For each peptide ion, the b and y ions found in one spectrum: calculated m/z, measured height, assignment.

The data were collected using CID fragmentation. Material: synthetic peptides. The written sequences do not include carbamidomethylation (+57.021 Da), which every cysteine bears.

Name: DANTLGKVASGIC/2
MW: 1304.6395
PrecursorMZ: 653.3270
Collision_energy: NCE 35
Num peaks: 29
187.071 4 b2
292.133 7 y2
301.114 4 b3
349.154 15 y3
350.685 2 b7(2+)
396.208 5 y8(2+)
400.219 1 b8(2+)
402.162 12 b4
436.186 50 y4
452.750 2 y9(2+)
479.254 9 b10(2+)
503.273 2 y10(2+)
507.223 20 y5
515.246 29 b5
560.295 5 y11(2+)
564.306 11 b12(2+)
572.267 6 b6
595.814 2 y12(2+)
606.292 12 y6
700.362 7 b7
734.387 8 y7
791.408 100 y8
799.431 24 b8
870.468 73 b9
904.492 19 y9
957.500 31 b10
1005.540 6 y10
1014.521 19 b11
1127.605 92 b12

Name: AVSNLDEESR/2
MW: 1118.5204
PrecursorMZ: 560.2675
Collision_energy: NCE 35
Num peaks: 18
171.113 9 b2
175.119 2 y1
258.145 5 b3
262.151 13 y2
372.188 3 b4
391.194 11 y3
475.215 59 y8(2+)
485.272 30 b5
520.236 16 y4
524.749 6 y9(2+)
600.299 7 b6
635.263 86 y5
729.341 3 b7
748.347 23 y6
858.384 6 b8
862.390 18 y7
945.416 2 b9
949.422 100 y8

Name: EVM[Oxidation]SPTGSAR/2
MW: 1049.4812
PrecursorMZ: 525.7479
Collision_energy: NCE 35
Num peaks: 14
175.119 4 y1
229.118 3 b2
246.156 15 y2
294.659 3 y6(2+)
333.188 8 y3
376.154 5 b3
390.210 22 y4
411.692 31 y8(2+)
461.227 1 y9(2+)
463.186 3 b4
491.257 6 y5
588.310 100 y6
675.342 62 y7
822.377 14 y8

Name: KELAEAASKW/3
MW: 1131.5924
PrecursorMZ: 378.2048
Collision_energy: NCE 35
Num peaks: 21
129.576 12 b2(2+)
205.097 10 y1
210.616 2 y3(2+)
221.637 5 b4(2+)
246.134 45 y4(2+)
258.145 5 b2
281.653 80 y5(2+)
286.158 50 b5(2+)
321.676 65 b6(2+)
333.192 10 y2
346.174 5 y6(2+)
357.195 75 b7(2+)
400.711 12 b8(2+)
420.224 100 y3
442.266 48 b4
464.759 27 b9(2+)
491.261 98 y4
502.756 25 y9(2+)
562.298 45 y5
571.309 95 b5
642.346 38 b6

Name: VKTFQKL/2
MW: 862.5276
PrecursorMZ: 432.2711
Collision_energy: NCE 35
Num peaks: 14
132.102 4 y1
228.171 29 b2
260.197 15 y2
318.689 6 y5(2+)
329.218 5 b3
366.724 19 b6(2+)
382.737 31 y6(2+)
388.255 6 y3
476.287 2 b4
535.324 15 y4
604.345 7 b5
636.372 100 y5
732.440 12 b6
764.466 3 y6

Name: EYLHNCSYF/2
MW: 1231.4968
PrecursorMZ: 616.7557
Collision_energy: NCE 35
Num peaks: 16
293.113 3 b2
329.150 16 y2
406.197 2 b3
416.182 2 y3
452.685 3 b7(2+)
534.216 100 b8(2+)
543.256 13 b4
552.234 2 y8(2+)
576.212 2 y4
657.299 1 b5
690.255 2 y5
817.330 5 b6
827.314 3 y6
904.362 17 b7
940.398 4 y7
1067.425 28 b8